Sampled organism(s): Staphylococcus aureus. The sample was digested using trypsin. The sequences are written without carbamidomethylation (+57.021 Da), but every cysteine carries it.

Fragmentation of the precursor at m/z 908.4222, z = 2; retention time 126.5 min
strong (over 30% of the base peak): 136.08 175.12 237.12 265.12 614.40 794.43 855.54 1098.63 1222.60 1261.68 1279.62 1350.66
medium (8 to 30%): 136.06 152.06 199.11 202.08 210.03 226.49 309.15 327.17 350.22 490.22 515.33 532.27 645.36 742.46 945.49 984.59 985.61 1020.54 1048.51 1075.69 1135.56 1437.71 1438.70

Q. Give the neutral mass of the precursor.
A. The value is 1814.830 Da, the product of (m/z − 1.00728) and 2.

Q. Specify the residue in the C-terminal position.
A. Arginine (R)

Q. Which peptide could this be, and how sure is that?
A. TYNSAGSDFDLLEVER
Certainty: 99%
Close rivals: none in contention

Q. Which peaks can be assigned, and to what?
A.
- 136.08: imm(Y)
- 175.12: y1
- 202.08: int(NS)
- 237.12: a2
- 265.12: b2
- 532.27: y4
- 645.36: y5
- 1020.54: y8
- 1135.56: y9
- 1222.60: y10
- 1279.62: y11
- 1350.66: y12
- 1437.71: y13
- 1438.70: y13+i
Probably co-isolated: IDPTQYNELQVNLIR [z=2] - y4 515.33, y5 614.40, y6 742.46, y7 855.54, y8 984.59, y9 1098.63, y10 1261.68